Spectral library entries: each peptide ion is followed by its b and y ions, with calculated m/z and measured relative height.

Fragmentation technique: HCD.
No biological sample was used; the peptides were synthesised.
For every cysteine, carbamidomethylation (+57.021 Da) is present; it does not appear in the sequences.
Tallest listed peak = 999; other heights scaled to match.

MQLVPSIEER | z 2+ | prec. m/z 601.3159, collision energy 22
{175.119, 4} = y_1
{260.106, 336} = b_2
{304.162, 12} = y_2
{365.690, 22} = y_6++
{373.190, 407} = b_3
{415.224, 3} = y_7++
{433.204, 9} = y_3
{472.259, 373} = b_4
{535.796, 32} = y_9++
{546.288, 3} = y_4
{633.320, 10} = y_5
{730.373, 999} = y_6
{829.441, 176} = y_7
{942.525, 348} = y_8
{1070.584, 17} = y_9

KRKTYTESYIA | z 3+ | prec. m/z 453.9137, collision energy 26
{203.139, 25} = y_2
{285.203, 4} = b_2
{389.732, 2} = b_6++
{454.253, 25} = b_7++
{497.769, 113} = b_8++
{579.301, 999} = b_9++
{635.843, 307} = b_10++
{677.409, 7} = b_5
{778.457, 4} = b_6
{907.500, 14} = b_7
{994.532, 11} = b_8
{1157.595, 21} = b_9

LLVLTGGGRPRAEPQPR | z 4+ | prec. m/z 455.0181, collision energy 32
{175.119, 13} = y_1
{227.175, 103} = b_2
{272.172, 6} = y_2
{326.244, 7} = b_3
{426.566, 12} = y_12+++
{427.236, 6} = y_7++
{460.248, 96} = y_13+++
{475.762, 20} = y_8++
{497.283, 52} = y_4
{497.943, 304} = y_14+++
{530.966, 999} = y_15+++
{548.318, 13} = b_16+++
{568.660, 252} = y_16+++
{610.834, 15} = y_11++
{639.345, 56} = y_12++
{689.869, 173} = y_13++
{697.363, 6} = y_6
{746.411, 59} = y_14++

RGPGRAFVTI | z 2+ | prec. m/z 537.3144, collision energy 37
{132.102, 418} = y_1
{214.130, 105} = b_2
{233.150, 999} = y_2
{262.656, 601} = b_5++
{298.175, 160} = b_6++
{368.204, 170} = b_4
{371.709, 434} = b_7++
{421.243, 364} = b_8++
{430.753, 238} = y_8++
{459.264, 146} = y_9++
{471.767, 434} = b_9++
{550.324, 223} = y_5
{742.411, 98} = b_7
{860.499, 545} = y_8
{917.520, 971} = y_9

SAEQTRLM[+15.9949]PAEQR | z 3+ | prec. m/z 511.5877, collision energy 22
{159.076, 260} = b_2
{288.119, 76} = b_3
{300.659, 79} = y_5++
{303.178, 27} = y_2
{337.167, 39} = b_6++
{374.176, 18} = y_6++
{393.709, 30} = b_7++
{416.178, 34} = b_4
{430.718, 25} = y_7++
{432.220, 35} = y_3
{467.227, 191} = b_8++
{503.257, 12} = y_4
{508.769, 108} = y_8++
{517.225, 13} = b_5
{551.271, 16} = b_10++
{559.293, 335} = y_9++
{600.310, 356} = y_5
{615.793, 15} = b_11++
{623.322, 521} = y_10++
{673.326, 25} = b_6
{687.843, 999} = y_11++
{723.362, 59} = y_12++
{747.345, 29} = y_6
{786.410, 19} = b_7
{860.429, 25} = y_7
{933.446, 28} = b_8

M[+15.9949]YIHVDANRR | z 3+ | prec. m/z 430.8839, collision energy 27
{175.119, 117} = y_1
{258.654, 534} = y_4++
{311.106, 78} = b_2
{316.167, 56} = y_5++
{365.701, 198} = y_6++
{424.190, 63} = b_3
{434.231, 988} = y_7++
{490.773, 999} = y_8++
{516.300, 75} = y_4
{572.305, 380} = y_9++
{631.327, 13} = y_5
{660.317, 18} = b_5
{775.344, 47} = b_6

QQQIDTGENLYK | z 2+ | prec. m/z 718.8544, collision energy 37
{147.113, 576} = y_1
{257.124, 709} = b_2
{310.176, 999} = y_2
{385.183, 185} = b_3
{423.260, 334} = y_3
{470.225, 71} = y_8++
{537.303, 412} = y_4
{666.346, 95} = y_5
{723.367, 409} = y_6
{771.363, 8} = b_7
{824.415, 560} = y_7
{900.406, 14} = b_8
{939.442, 699} = y_8
{1052.526, 239} = y_9
{1180.584, 80} = y_10